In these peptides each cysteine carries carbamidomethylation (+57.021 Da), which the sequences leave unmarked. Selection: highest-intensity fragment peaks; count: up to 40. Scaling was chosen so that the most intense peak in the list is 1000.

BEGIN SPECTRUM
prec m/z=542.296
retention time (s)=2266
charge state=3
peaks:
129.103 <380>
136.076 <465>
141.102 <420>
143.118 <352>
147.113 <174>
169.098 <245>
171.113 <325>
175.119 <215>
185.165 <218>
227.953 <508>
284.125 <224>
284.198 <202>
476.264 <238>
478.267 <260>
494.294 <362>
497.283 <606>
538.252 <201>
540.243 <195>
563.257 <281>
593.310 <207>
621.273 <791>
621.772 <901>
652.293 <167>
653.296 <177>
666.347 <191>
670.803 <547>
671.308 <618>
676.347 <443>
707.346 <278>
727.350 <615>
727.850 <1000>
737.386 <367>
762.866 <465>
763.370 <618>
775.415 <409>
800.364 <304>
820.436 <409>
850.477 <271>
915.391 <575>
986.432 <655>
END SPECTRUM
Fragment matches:
- 147.113: y1
- 538.252: y4
- 666.347: y5
- 737.386: y6
- 850.477: y7
- 563.257: b4
- 676.347: b5
- 775.415: b6
- 129.103: y1-H2O
- 593.310: b10-NH3++
- 136.076: immonium Y
Match: ENRYIVLAKDFEK
Match probability: 0.99
Modified residues: none | Elemental formula: C74H117N19O22 | Calculated monoisotopic mass: 1623.8621 Da | Bonds covered: 7 of 12 | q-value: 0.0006 | Precursor neutral mass: 1623.866 Da

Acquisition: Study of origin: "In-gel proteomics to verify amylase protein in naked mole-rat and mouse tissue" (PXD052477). Species in the dataset: Mus musculus and Heterocephalus glaber. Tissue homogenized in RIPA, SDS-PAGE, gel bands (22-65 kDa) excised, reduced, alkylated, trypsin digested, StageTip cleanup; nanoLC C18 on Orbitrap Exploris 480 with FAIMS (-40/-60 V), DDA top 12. Sample details: extract: in-gel tryptic digest. The sample was digested using trypsin. Peptides were fragmented with HCD and the spectra were recorded on Orbitrap Exploris 480.